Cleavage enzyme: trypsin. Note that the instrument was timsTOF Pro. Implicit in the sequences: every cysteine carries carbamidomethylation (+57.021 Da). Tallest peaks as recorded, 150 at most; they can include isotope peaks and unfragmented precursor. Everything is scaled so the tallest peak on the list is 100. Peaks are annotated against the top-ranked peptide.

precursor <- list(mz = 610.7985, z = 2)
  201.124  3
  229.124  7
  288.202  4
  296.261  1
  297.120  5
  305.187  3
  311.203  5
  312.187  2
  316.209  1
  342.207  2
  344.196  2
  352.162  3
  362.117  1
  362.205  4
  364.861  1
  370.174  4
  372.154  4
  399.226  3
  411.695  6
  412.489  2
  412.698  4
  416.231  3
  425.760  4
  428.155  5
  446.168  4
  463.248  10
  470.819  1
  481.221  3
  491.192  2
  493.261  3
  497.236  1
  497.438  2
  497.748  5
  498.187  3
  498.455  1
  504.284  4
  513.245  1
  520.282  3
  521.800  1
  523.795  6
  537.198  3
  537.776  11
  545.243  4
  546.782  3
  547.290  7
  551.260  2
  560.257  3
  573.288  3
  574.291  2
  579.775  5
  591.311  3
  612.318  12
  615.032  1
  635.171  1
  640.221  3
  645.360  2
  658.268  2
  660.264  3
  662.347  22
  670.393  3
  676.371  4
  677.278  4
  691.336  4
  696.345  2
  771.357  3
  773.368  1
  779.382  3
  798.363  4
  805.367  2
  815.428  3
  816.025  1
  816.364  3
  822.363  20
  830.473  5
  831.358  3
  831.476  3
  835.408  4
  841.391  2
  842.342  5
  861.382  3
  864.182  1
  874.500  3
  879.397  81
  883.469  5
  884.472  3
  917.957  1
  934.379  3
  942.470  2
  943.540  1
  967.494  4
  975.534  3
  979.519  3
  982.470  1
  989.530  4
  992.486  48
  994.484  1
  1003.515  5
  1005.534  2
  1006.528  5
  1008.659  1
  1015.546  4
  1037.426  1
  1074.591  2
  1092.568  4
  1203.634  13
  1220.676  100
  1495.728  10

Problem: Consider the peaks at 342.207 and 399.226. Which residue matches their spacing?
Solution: The step is 57.019; glycine (G) has residue mass 57.021 and matches it.

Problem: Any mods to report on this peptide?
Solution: Nope.

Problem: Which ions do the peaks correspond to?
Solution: y3 at 305.19 | y4 at 362.21 | y5 at 463.25 | y6 at 591.31 | y7 at 662.35 | y8 at 822.36 | y8^2 at 411.70 | y9 at 879.40 | y10 at 992.49 | b3 at 342.21 | b4 at 399.23 | y4-H2O at 344.20 | y6-H2O at 573.29 | y8-NH3 at 805.37 | y9-H2O at 861.38 | b8-H2O at 841.39 | a2 at 201.12 | y6-H2O+i at 574.29

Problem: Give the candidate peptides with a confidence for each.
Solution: {"DLIGCAQTGTGK": "99%"}

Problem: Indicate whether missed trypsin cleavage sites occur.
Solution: Zero missed sites.

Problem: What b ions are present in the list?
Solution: b3 and b4.

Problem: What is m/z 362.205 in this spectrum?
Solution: m/z 362.205: y4, the last 4 residues (GTGK), charge 1+.

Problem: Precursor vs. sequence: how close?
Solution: The computed m/z is 610.8006; the error is therefore -3.5 ppm.